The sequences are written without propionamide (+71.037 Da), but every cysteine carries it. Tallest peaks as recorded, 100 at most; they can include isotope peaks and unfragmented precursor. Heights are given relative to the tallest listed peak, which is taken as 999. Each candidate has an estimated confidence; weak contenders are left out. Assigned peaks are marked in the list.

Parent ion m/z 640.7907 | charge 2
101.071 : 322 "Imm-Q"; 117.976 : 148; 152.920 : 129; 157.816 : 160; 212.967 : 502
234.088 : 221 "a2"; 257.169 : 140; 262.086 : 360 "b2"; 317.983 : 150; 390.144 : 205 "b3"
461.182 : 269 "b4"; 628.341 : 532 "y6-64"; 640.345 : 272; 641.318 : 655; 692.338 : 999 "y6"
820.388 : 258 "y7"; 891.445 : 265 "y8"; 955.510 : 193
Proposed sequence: SCQAQPTTM(ox)AR, good, 90%
Modifications: oxidation on M9 | Molecular formula: C49H85N17O19S2 | Explained intensity: 59% | Backbone bonds with an ion: 4 of 10 | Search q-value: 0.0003 | Measured neutral mass: 1279.567 Da | Residues the ladder does not order: S1-C2, P6-R11

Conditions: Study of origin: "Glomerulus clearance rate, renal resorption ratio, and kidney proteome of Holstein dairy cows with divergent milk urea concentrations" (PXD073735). Material from Bos taurus was analysed. Sample details: strain: German Holstein; material: kidney cortex and medulla; medium: total mixed ration, 15% crude protein. Protease for the digest: trypsin. MS used: Q Exactive HF.